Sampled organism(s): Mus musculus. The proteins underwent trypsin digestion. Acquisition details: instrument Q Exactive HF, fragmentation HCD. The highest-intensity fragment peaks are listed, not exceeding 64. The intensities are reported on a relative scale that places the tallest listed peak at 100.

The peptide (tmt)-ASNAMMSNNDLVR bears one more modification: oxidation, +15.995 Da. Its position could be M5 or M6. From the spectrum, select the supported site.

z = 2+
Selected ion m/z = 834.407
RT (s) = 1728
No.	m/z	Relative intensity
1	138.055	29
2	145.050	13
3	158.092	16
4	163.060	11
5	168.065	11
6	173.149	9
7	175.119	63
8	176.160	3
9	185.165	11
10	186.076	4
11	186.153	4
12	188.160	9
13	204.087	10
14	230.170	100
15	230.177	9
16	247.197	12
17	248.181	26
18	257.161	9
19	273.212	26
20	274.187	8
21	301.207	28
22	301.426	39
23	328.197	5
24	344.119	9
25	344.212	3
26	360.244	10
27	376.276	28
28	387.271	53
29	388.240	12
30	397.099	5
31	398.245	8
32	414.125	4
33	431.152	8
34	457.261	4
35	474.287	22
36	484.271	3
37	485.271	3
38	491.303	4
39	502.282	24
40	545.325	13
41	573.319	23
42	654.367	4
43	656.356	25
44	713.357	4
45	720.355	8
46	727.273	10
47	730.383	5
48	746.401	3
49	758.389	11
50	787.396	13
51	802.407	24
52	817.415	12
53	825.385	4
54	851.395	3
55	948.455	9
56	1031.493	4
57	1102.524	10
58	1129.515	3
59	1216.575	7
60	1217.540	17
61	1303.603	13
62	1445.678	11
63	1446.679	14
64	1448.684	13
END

(tmt)-ASNAM(ox)MSNNDLVR, with M5 as the site. It is M5, and not M6, that fits b5 at 720.355 and y8 at 948.455.

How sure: 99%
Explained peaks: 175.119 = y1, 274.187 = y2, 387.271 = y3, 730.383 = y6, 817.415 = y7, 948.455 = y8, 301.207 = b1, 388.240 = b2, 502.282 = b3, 573.319 = b4, 720.355 = b5, 851.395 = b6, 158.092 = y1-17, 257.161 = y2-17, 485.271 = y4-17, 713.357 = y6-17, 1031.493 = y9-64, 1102.524 = y10-64, 1216.575 = y11-64, 1303.603 = y12-64, 484.271 = b3-18, 656.356 = b5-64, 787.396 = b6-64, 1217.540 = b10-64, 273.212 = a1, 360.244 = a2, 474.287 = a3, 545.325 = a4, 802.407 = parent-64^2, 344.119 = NND internal, 431.152 = SNND internal, 230.170 = whole tag